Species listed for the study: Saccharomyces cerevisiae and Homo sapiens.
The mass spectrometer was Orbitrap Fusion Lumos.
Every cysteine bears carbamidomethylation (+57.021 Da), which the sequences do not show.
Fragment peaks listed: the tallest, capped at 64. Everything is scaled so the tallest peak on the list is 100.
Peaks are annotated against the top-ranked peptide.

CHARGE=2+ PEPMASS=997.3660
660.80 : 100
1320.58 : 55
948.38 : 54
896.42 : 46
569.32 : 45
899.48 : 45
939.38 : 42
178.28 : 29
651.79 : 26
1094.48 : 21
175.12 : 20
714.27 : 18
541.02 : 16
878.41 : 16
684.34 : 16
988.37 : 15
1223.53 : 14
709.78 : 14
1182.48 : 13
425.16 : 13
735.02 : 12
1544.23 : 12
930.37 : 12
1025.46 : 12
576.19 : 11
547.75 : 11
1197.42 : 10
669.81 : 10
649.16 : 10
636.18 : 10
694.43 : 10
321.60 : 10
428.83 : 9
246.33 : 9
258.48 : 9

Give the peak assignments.
- 175.12: y1 +R
- 569.32: y4 +HEK
- 684.34: y5 +D
- 896.42: y7 +PD
- 1025.46: y8 +E
- 709.78: y11++ +PES(+79.97)
- 576.19: b5
- 878.41: y7-H2O
- 1094.48: y9-H3PO4
- 547.75: y9-H3PO4++
- 1223.53: y10-H3PO4
- 1320.58: y11-H3PO4
- 660.80: y11-H3PO4++
- 948.38: p-H3PO4++
- 988.37: p-H2O++

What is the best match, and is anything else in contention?
ESEDDPES(+79.97)EPDDHEKR
Confidence in the match: very strong

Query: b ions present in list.
b5.

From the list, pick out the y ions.
y1, y4, y5, y7, y8 and y11.

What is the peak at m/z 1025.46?
Peak at m/z 1025.46, assigned y8: the last 8 residues (EPDDHEKR), charge 1+.